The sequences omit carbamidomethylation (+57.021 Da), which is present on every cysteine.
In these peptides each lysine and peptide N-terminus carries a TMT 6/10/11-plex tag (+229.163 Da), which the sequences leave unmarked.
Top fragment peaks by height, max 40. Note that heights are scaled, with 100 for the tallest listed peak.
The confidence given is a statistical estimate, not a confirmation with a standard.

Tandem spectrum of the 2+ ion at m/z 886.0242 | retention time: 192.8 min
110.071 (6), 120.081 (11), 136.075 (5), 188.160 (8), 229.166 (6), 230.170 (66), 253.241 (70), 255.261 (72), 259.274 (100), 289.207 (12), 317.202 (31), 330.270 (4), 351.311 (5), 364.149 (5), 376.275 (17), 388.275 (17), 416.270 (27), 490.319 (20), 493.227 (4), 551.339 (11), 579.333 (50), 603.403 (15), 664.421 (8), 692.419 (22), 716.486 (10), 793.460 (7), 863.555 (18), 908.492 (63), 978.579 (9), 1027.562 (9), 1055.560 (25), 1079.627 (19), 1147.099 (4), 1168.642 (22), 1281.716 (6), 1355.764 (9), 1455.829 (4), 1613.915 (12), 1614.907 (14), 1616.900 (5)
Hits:
1) SVYITDFLLNK	firm
Mods: only the fixed ones | Elemental formula: C78[13C]8H137N15[15N]2O22 | Monoisotopic mass: 1770.0333 Da | Share of listed intensity explained: 62% | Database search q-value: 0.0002 | Order not fixed by the main ion series: none
Peak labels: 376.28 = y1, 490.32 = y2, 603.40 = y3, 716.49 = y4, 863.56 = y5, 978.58 = y6, 1079.63 = y7, 1355.76 = y9, 317.20 = b1, 416.27 = b2, 579.33 = b3, 692.42 = b4, 793.46 = b5, 908.49 = b6, 1055.56 = b7, 1168.64 = b8, 1281.72 = b9, 289.21 = a1, 388.28 = a2, 551.34 = a3, 664.42 = a4, 1027.56 = a7, 364.15 = internal TDF, 493.23 = internal YITD, 120.08 = F immonium, 136.08 = Y immonium, 230.17 = intact tag

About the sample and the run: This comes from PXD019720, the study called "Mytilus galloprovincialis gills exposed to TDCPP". The sample was prepared from Mytilus galloprovincialis. The sample: run type: fraction series; material: gills; mixed conditions: control, solvent control (acetone) and TDCPP 10 µg/L at 7 and 28 days; extract: high pH reversed-phase peptide fraction; fraction: fraction 7. Protease used: trypsin. Instrument used: LTQ Orbitrap Elite.